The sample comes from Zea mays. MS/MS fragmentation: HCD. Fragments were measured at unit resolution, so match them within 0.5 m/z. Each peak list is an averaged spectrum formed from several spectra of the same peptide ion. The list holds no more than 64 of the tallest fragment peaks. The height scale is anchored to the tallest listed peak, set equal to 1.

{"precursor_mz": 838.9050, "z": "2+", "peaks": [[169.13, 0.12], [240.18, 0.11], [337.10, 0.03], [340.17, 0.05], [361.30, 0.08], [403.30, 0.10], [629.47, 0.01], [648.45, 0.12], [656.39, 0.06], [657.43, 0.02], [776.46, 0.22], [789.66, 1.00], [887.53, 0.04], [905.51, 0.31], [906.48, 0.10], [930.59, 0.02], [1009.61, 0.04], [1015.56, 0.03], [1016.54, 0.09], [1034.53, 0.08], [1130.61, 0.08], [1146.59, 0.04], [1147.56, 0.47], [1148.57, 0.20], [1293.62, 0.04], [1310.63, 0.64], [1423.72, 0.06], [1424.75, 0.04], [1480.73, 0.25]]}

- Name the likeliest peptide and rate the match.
  VPGIYNQEQTDAWR
Confidence: 99%

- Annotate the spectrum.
  169.13: a2
361.30: y2
648.45: y5
776.46: y6
789.66: y13++
887.53: y7-H2O
905.51: y7
906.48: y7 isotope
1015.56: y8-H2O
1016.54: y8-NH3
1130.61: b10
1147.56: y9
1148.57: y9 isotope
1293.62: y10-NH3
1310.63: y10
1423.72: y11
1424.75: y11 isotope
1480.73: y12